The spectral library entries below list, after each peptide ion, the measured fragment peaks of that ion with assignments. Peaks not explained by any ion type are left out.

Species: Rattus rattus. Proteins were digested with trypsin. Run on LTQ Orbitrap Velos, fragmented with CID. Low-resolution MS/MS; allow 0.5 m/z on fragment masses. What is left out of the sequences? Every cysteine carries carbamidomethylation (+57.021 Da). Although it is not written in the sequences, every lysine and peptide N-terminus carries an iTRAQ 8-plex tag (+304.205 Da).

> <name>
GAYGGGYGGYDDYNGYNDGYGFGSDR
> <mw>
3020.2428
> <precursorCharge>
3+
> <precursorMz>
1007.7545
362.38 (9810) (b1)
433.38 (4238) (b2)
434.26 (6201) (y4)
596.53 (5312) (b3)
621.39 (1948) (y6-NH3)
638.45 (10000) (y6)
639.41 (2537) (y6+i)
858.56 (3547) (y8)
930.60 (7144) (b7)
973.51 (5181) (y9)
1069.58 (2130) (y10-H2O)
1087.59 (7153) (y10)
1088.68 (4143) (y10+i)
1179.72 (1669) (a10)
1207.73 (3132) (b10)
1208.59 (2798) (b10+i)
1307.64 (3530) (y12)
1322.75 (3911) (b11)
1714.90 (2278) (b14)
1715.79 (2435) (b14+i)
END
Confidence in the match: 0.99